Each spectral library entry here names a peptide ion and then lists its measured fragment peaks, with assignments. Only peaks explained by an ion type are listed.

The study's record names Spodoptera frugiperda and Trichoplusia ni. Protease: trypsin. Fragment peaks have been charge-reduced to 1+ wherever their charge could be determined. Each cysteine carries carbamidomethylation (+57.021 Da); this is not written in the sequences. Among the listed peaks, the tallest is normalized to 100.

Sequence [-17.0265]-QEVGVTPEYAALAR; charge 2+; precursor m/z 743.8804
136.076 [5] immonium Y | 175.119 [4] y1 | 199.108 [2] int. TP | 201.124 [9] int. VT | 258.145 [9] int. GVT
312.156 [4] a3 | 340.152 [14] b3 | 397.171 [25] b4 | 445.739 [4] y8^2 | 501.315 [3] y5
597.287 [4] b6 | 664.377 [9] y6 | 890.472 [100] y8 | 991.522 [61] y9
How sure: 0.99

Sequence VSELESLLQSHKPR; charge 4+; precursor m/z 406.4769
159.112 [8] a2 | 173.128 [44] int. SL-CO | 175.119 [9] y1 | 187.107 [10] b2 | 189.088 [19] int. SE-CO
199.071 [10] int. SE-H2O | 201.123 [13] int. SL | 215.140 [7] int. EL-CO | 217.083 [34] int. SE | 225.122 [9] int. EL-H2O
243.132 [13] int. EL | 272.172 [54] y2 | 298.141 [42] b3-H2O | 312.684 [9] y5^2 | 316.151 [31] b3
330.165 [14] int. SEL | 367.706 [16] y6-H2O^2 | 368.203 [44] y6-NH3^2 | 400.266 [34] y3 | 489.794 [11] y8^2
490.294 [13] y8^2 13C | 537.329 [14] y4 | 624.355 [100] y5 | 752.419 [50] y6 | 865.501 [71] y7
1065.620 [33] y9
How sure: 0.99

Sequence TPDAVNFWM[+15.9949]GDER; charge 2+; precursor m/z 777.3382
120.081 [9] immonium F | 171.113 [13] a2 | 175.119 [18] y1 | 199.108 [17] b2 | 284.125 [52] int. PDA
304.162 [51] y2 | 314.136 [46] b3 | 385.174 [57] b4 | 745.335 [44] precursor-CH4SO^2 | 809.332 [25] y6
956.396 [25] y7 | 1070.431 [100] y8 | 1169.507 [20] y9
How sure: 0.99

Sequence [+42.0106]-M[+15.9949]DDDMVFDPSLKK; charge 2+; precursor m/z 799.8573
129.102 [17] y1-H2O | 162.059 [3] a1 | 185.092 [2] int. PS | 190.053 [65] b1 | 231.117 [2] int. MV
241.083 [3] b2-CH4SO | 242.189 [3] int. LK | 275.208 [12] y2 | 298.175 [4] int. PSL | 305.078 [3] b2
346.088 [14] int. DDD | 356.111 [3] b3-CH4SO | 426.271 [9] int. PSLK | 471.133 [14] b4-CH4SO | 475.325 [3] y4
477.130 [3] int. DDDM | 517.122 [10] b4-H2O | 535.133 [54] b4 | 572.376 [100] y5 | 666.174 [8] b5
687.404 [9] y6 | 834.470 [34] y7 | 933.536 [19] y8 | 1064.585 [8] y9 | 1179.609 [9] y10
1294.634 [8] y11 | 1391.666 [3] y12-H2O | 1409.656 [20] y12
How sure: 0.99

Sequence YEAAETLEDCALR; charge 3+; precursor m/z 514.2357
136.076 [33] immonium Y | 175.120 [27] y1 | 197.128 [13] int. TL-H2O | 215.139 [7] int. TL | 288.204 [7] y2
293.112 [14] b2 | 359.242 [24] y3 | 364.151 [6] b3 | 435.188 [6] b4 | 519.273 [33] y4
634.299 [77] y5 | 647.265 [13] b6-H2O | 665.280 [12] b6 | 745.327 [24] y6-H2O | 763.342 [100] y6
How sure: 0.99

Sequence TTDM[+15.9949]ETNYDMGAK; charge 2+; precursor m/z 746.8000
129.102 [8] y1-H2O | 130.086 [34] y1-NH3 | 147.113 [19] y1 | 175.108 [44] a2 | 185.094 [8] b2-H2O
203.102 [18] b2 | 218.150 [5] y2 | 263.070 [20] int. DM[+15.9949] | 275.172 [38] y3 | 277.085 [4] int. M[+15.9949]E
300.120 [21] b3-H2O | 318.130 [27] b3 | 406.212 [64] y4 | 521.241 [37] y5 | 684.302 [27] y6
798.347 [67] y7 | 899.397 [100] y8 | 1010.429 [9] y9-H2O | 1028.428 [87] y9 | 1175.471 [21] y10
1290.496 [38] y11
How sure: 0.99